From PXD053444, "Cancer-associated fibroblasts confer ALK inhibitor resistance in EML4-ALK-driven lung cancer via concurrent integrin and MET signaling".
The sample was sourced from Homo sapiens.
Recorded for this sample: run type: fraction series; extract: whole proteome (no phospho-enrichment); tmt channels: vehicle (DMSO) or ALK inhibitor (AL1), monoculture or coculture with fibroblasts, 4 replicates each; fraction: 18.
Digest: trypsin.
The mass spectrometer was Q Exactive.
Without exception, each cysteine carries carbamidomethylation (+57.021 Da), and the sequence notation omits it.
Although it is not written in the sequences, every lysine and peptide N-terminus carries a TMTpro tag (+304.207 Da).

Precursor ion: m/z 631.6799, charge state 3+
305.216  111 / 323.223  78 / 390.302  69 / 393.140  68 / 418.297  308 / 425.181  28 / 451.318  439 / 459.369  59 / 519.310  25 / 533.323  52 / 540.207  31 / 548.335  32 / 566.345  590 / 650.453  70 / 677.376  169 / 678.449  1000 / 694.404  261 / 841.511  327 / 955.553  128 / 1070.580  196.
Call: ILFYNDEQDK
Conf.: 99%
Also possible: nothing close
Calculated monoisotopic mass: 1892.0177 Da
Mass error: +0.1 ppm
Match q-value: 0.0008
Protein match: Rho-associated protein kinase 1 (ROCK1, Q13464)
Residues: 1150-1159
Observed mass: 1892.018 Da
Stretches of unproven order: L2-F3
Matched peaks:
305.216	whole tag
390.302	a1
393.140	internal YND
418.297	b1
425.181	internal FYN
451.318	y1
540.207	internal FYND
548.335	y2-H2O
566.345	y2
650.453	a3
677.376	y3-NH3
678.449	b3
694.404	y3
841.511	b4
955.553	b5
1070.580	b6